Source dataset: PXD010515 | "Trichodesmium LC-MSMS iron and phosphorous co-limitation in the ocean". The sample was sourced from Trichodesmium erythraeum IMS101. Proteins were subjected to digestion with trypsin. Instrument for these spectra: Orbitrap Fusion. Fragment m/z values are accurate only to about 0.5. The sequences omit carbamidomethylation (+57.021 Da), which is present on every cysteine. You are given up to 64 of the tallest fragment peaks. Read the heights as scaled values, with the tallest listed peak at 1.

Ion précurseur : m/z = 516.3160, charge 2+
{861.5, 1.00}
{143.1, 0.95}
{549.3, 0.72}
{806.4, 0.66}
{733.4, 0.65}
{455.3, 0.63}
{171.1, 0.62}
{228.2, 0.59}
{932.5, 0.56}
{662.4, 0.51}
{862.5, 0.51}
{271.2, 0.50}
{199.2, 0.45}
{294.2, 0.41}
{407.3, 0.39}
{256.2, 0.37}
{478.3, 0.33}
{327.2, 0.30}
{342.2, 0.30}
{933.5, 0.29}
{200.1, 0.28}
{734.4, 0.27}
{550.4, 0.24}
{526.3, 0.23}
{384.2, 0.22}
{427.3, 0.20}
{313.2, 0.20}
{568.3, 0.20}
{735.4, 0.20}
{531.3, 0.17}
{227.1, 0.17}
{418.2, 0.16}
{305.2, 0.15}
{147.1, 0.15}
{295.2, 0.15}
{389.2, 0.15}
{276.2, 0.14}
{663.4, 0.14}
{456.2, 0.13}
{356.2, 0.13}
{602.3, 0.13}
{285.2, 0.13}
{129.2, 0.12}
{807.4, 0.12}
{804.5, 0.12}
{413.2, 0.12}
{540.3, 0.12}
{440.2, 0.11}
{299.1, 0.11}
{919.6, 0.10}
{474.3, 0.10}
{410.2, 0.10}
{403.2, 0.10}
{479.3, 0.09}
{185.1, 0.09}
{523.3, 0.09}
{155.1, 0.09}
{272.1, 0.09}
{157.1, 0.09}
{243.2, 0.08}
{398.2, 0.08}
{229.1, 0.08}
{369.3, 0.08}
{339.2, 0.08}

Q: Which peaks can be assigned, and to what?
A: y1-H2O = 129.2, a2 = 143.1, y1 = 147.1, b2 = 171.1, b3 = 228.2, a4 = 271.2, y2-H2O = 276.2, y2 = 294.2, b4 = 299.1, y3-H2O = 389.2, y3 = 407.3, y4 = 478.3, y4 isotope = 479.3, y5 = 549.3, y5 isotope = 550.4, y6 = 662.4, y6 isotope = 663.4, y7 = 733.4, y7 isotope = 734.4, y8 = 804.5, y9 = 861.5, y9 isotope = 862.5, y10 = 932.5, y10 isotope = 933.5

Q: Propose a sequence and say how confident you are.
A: VAGAAIAALFK (99%)

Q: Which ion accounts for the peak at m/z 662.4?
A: m/z 662.4, ion y6, the last 6 residues (IAALFK), charge 1+.

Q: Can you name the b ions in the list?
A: b2, b3 and b4.